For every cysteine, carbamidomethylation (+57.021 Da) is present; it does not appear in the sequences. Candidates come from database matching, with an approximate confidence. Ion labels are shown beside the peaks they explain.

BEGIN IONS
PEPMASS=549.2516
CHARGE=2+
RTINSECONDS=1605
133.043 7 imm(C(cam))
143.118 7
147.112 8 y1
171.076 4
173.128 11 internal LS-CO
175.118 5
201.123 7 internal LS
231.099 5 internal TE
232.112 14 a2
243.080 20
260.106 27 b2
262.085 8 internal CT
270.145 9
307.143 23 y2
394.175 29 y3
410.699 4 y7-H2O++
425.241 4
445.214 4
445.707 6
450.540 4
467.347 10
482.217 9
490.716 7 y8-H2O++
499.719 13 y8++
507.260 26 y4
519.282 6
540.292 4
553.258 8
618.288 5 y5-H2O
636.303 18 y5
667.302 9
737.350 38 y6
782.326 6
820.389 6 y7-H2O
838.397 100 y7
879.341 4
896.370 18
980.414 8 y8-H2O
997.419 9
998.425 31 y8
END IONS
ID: VCTTELSCK [0.99]
Mass error: -0.6 ppm; Intensity explained: 73%; Bond coverage: 8 of 8; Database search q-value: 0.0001; Protein's organism: Mus musculus; Measured neutral mass: 1096.489 Da; Order not fixed by the main ion series: none

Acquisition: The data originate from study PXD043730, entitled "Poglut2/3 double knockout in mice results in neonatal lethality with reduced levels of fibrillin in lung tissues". Derived from Mus musculus. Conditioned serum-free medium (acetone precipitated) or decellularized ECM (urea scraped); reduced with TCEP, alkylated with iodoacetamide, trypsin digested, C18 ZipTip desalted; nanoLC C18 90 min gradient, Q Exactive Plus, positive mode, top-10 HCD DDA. Cleavage enzyme: trypsin. Spectra were acquired by HCD fragmentation.